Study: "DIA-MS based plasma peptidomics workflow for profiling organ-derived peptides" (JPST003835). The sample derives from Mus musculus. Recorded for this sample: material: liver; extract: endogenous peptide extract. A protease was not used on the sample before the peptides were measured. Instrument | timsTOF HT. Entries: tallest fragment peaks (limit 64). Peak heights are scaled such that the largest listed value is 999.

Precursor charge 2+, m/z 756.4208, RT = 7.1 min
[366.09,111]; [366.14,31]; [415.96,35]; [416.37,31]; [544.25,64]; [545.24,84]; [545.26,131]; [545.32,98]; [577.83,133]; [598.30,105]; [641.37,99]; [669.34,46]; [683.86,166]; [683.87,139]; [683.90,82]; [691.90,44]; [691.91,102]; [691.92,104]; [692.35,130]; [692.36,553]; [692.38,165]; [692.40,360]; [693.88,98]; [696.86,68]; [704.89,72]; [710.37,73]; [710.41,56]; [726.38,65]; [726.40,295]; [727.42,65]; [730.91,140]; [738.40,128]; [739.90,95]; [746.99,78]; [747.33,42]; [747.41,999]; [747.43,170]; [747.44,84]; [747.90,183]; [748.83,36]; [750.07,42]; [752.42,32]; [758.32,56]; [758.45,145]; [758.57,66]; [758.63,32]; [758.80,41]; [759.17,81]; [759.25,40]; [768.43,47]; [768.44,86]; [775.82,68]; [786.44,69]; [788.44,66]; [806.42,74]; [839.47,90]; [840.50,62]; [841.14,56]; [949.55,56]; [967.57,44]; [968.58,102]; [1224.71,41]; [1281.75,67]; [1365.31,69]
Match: ETGKEKLPRYYK (firm)
Modifications: none; Elemental formula: C69H110N18O20; Theoretical neutral mass: 1510.8144 Da; Matched intensity: 30%; Backbone bonds with an ion: 6 of 11; Protein's organism: Mus musculus
Fragment matches: 726.40: y5, 839.47: y6, 967.57: y7, 1224.71: y9, 1281.75: y10, 641.37: y10++, 691.90: y11++, 545.26: b5, 786.44: b7, 768.43: b7-H2O, 747.41: prec-H2O++, 747.90: prec-NH3++